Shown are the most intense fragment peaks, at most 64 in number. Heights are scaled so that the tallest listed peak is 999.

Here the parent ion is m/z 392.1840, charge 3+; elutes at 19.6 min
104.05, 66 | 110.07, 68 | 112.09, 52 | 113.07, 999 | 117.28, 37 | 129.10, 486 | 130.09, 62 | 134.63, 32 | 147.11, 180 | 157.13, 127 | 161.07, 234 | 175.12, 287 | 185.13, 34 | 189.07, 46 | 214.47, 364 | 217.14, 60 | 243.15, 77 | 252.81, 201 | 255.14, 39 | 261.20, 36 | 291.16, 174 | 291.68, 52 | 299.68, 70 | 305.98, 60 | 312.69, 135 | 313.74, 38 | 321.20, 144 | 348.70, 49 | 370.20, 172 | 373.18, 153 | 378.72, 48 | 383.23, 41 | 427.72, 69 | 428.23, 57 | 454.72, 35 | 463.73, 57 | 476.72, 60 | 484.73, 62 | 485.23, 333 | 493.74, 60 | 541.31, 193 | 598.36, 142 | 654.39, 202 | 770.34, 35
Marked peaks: 104.05 -> imm(M), 112.09 -> imm(R-NH3), 161.07 -> a(2), 175.12 -> y(1), 189.07 -> b(2), 243.15 -> y(4)++, 291.16 -> y(7)+++, 312.69 -> y(5)-NH3++, 321.20 -> y(5)++, 370.20 -> y(6)-NH3++, 373.18 -> y(9)+++, 378.72 -> y(6)++, 427.72 -> y(7)-NH3++, 484.73 -> y(8)-H2O++, 485.23 -> y(8)-NH3++, 493.74 -> y(8)++
Proposed peptide: GMDDDRGPRR (secure, 99%)
PTMs: none | Precursor mass error: -0.6 ppm | Intensity explained: 36% | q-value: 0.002 | Protein: Eukaryotic translation initiation factor 3 subunit A (EIF3A, Q14152) | Protein's organism: Homo sapiens | Order not shown by the fragments: G7-R9

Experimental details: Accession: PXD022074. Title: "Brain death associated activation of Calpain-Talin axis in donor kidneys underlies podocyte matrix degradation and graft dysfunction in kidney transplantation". The sample was obtained from Homo sapiens. Experimental condition: run type: fraction series; material: kidney cortex biopsy, pooled; fraction: gel slice 05. The digest was prepared with trypsin. The mass spectrometer was Q Exactive HF.